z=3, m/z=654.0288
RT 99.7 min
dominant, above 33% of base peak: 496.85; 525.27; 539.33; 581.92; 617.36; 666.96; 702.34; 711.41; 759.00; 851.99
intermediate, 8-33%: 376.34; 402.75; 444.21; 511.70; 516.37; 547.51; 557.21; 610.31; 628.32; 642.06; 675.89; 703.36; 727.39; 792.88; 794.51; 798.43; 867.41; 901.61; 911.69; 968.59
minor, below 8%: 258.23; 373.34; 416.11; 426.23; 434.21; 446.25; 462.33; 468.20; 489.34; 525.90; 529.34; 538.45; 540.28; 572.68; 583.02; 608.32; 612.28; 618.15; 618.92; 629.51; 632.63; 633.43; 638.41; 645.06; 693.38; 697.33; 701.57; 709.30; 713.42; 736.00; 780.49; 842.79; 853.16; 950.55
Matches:
1. TGVDALAVAIGTSHGAYK[TMT6plex] 99%
PTMs: a TMT 6/10/11-plex tag on K18
Mass error: +0.9 ppm
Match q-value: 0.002
From protein: fructose-bisphosphate aldolase (FBA, A0SNW9)
Organism: Paratrimastix pyriformis
Precursor neutral mass: 1959.065 Da
Residues whose order the peaks leave open: T1-G2, T12-S13, H14-G15
Ions assigned: [(702.34, "y12^2"), (851.99, "y15^2"), (666.96, "y11^2"), (617.36, "y10^2"), (759.00, "y13^2"), (525.27, "y8^2"), (581.92, "y9^2"), (496.85, "y7^2"), (539.33, "y2"), (711.41, "b16^2"), (794.51, "y14^2"), (792.88, "b17^2"), (557.21, "b6"), (911.69, "b10"), (628.32, "b7"), (376.34, "y1"), (727.39, "b8"), (798.43, "b9"), (610.31, "y3"), (968.59, "b11"), (402.75, "y5^2"), (901.61, "y16^2"), (444.21, "b5"), (675.89, "b15^2"), (373.34, "b4"), (426.23, "b5-H2O"), (540.28, "y2 isotope"), (950.55, "b11-H2O"), (629.51, "b7 isotope"), (258.23, "b3")]

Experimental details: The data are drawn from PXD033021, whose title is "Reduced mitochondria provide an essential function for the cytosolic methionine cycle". The sample originates from Paratrimastix pyriformis. Sample details: material: cells; tmt channels: differential centrifugation subcellular fractions (LOPIT). The digestion used trypsin. MS/MS on Orbitrap Fusion, fragmentation by CID. Fragments were measured at unit resolution, so match them within 0.5 m/z.